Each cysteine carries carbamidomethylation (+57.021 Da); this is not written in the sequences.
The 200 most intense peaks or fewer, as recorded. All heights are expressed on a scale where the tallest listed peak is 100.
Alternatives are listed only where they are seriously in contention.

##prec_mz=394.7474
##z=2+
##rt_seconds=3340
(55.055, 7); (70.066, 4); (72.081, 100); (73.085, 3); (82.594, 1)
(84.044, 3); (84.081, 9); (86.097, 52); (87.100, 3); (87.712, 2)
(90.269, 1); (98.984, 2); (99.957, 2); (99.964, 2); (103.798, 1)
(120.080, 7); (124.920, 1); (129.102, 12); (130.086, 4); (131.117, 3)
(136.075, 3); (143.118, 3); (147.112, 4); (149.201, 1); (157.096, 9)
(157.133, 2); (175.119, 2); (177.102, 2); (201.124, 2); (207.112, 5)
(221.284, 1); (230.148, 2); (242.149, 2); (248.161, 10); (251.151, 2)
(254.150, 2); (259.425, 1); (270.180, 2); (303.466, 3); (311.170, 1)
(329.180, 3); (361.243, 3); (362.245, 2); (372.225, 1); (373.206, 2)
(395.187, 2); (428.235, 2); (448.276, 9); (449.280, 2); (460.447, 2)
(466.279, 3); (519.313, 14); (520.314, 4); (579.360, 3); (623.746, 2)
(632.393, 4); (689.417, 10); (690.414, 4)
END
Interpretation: VGLASLTK
Est. probability: 99%
PTMs: none
Calculated mass: 787.4804 Da
Bond coverage: 7 of 7
Source protein: 3-ketoacyl-(Acyl-carrier-protein) reductase (fabG, A0ABM5LZX1)
Position in protein: 160-167
Taxon: Bacillus atrophaeus
Observed mass: 787.480 Da
Stretches of unproven order: none
What each peak is: immonium V at 72.081, immonium V isotope at 73.085, immonium K-NH3 at 84.081, immonium L/I at 86.097, immonium L/I isotope at 87.100, a2 at 129.102, y1-NH3 at 130.086, y1 at 147.112, b2 at 157.096, SL internal at 201.124, y2-H2O at 230.148, GLA internal at 242.149, y2 at 248.161, y5-H2O++ at 251.151, b3 at 270.180, GLAS internal at 329.180, y3 at 361.243, ASLT internal at 373.206, y4 at 448.276, y4 isotope at 449.280, y5 at 519.313, y5 isotope at 520.314, y6 at 632.393, y7 at 689.417, y7 isotope at 690.414

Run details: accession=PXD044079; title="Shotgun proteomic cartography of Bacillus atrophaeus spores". Derived from Bacillus atrophaeus ATCC 9372. Conditions of this sample: strain: ATCC 9372; material: spores; extract: SDS-PAGE single band, trypsin digest. Proteolysis: trypsin. Recorded on Q Exactive HF.